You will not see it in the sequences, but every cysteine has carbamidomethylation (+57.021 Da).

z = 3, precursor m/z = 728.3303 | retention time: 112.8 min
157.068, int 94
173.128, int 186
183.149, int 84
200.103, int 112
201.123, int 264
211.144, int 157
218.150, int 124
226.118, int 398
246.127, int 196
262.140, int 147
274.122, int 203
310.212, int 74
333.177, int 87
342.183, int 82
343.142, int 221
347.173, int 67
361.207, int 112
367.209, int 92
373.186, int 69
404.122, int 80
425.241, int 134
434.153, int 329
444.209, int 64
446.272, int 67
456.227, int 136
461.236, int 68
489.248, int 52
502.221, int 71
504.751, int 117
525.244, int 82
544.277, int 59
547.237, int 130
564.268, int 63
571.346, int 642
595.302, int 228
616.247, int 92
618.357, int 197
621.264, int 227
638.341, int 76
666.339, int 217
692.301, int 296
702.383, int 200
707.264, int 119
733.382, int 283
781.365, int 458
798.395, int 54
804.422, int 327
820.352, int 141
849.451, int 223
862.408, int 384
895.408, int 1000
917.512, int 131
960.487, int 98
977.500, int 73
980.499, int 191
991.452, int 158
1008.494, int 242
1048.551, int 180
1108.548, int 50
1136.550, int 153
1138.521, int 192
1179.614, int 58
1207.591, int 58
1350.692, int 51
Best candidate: CLCLCLPQFEGLACQDAK 0.99
Mods: only the fixed ones | Elemental formula: C91H147N25O29S4 | Error: +0.5 ppm | Intensity explained: 28% | Bonds covered: 13 of 17 | Source protein: Complement component C9 (c9, A0A1S3LT49)
Labelled peaks:
157.068, int 94 "?"
173.128, int 186 "?"
183.149, int 84 "?"
200.103, int 112 "?"
201.123, int 264 "y2-NH3"
211.144, int 157 "?"
218.150, int 124 "y2"
226.118, int 398 "?"
246.127, int 196 "a2"
262.140, int 147 "?"
274.122, int 203 "b2"
310.212, int 74 "?"
333.177, int 87 "y3"
342.183, int 82 "?"
343.142, int 221 "?"
347.173, int 67 "?"
361.207, int 112 "?"
367.209, int 92 "?"
373.186, int 69 "int PQF"
404.122, int 80 "int CQD"
425.241, int 134 "?"
434.153, int 329 "b3"
444.209, int 64 "y4-NH3"
446.272, int 67 "?"
456.227, int 136 "?"
461.236, int 68 "y4"
489.248, int 52 "?"
502.221, int 71 "?"
504.751, int 117 "?"
525.244, int 82 "?"
544.277, int 59 "?"
547.237, int 130 "b4"
564.268, int 63 "?"
571.346, int 642 "?"
595.302, int 228 "?"
616.247, int 92 "?"
618.357, int 197 "?"
621.264, int 227 "y5"
638.341, int 76 "?"
666.339, int 217 "?"
692.301, int 296 "y6"
702.383, int 200 "?"
707.264, int 119 "b5"
733.382, int 283 "?"
781.365, int 458 "?"
798.395, int 54 "?"
804.422, int 327 "?"
820.352, int 141 "b6"
849.451, int 223 "?"
862.408, int 384 "y8"
895.408, int 1000 "?"
917.512, int 131 "?"
960.487, int 98 "?"
977.500, int 73 "?"
980.499, int 191 "?"
991.452, int 158 "y9"
1008.494, int 242 "?"
1048.551, int 180 "?"
1108.548, int 50 "?"
1136.550, int 153 "?"
1138.521, int 192 "y10"
1179.614, int 58 "?"
1207.591, int 58 "?"
1350.692, int 51 "?"

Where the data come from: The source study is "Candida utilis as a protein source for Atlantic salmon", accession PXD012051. The sample derives from Salmo salar. Sample details: material: blood plasma. The protein sample was treated with trypsin for digestion. Spectrometer: Q Exactive.